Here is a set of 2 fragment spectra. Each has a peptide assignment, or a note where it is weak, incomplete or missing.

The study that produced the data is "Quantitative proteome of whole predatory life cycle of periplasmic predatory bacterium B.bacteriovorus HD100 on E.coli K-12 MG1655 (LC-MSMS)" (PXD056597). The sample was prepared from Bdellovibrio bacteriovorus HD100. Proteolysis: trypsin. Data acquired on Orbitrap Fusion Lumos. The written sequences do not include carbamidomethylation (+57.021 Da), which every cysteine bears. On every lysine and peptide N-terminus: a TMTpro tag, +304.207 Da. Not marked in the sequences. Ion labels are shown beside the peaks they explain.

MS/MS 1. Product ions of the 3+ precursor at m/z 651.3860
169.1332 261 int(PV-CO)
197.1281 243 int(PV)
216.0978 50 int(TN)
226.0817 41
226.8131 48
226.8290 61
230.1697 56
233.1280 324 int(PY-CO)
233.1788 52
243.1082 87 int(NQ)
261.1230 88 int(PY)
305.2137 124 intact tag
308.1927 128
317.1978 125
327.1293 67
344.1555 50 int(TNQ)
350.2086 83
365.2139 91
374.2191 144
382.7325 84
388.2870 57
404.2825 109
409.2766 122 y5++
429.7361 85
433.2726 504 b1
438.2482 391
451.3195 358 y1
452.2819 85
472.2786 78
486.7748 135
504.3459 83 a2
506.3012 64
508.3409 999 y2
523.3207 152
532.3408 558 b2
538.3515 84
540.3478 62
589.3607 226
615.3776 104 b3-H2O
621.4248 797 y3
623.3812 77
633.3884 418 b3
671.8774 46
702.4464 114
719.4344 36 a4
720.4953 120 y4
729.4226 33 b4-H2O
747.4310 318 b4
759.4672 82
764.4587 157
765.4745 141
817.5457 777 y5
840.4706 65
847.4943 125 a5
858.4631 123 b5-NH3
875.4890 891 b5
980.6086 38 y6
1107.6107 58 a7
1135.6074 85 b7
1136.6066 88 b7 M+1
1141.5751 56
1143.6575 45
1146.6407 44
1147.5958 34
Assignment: QVTNQPYPVIGK
How sure: firm, 99%

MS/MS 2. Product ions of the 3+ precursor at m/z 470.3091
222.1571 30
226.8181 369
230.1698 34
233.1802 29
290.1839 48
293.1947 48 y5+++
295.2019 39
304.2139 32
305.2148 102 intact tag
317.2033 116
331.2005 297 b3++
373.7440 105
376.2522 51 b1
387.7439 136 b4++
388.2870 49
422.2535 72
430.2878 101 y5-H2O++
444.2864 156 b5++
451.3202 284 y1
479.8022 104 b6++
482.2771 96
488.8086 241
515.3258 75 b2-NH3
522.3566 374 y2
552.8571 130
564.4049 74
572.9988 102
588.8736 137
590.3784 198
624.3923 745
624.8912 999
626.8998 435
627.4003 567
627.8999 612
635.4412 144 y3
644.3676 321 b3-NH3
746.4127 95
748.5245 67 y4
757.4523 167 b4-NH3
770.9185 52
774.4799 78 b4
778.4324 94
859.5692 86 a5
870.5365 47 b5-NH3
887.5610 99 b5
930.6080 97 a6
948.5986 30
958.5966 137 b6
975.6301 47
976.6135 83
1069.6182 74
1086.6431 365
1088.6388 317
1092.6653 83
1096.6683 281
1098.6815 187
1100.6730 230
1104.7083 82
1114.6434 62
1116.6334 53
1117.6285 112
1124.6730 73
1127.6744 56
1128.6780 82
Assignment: ARELLAK
How sure: tentative, 50%
Other possibilities: RAEIIAK (speculative, 20%)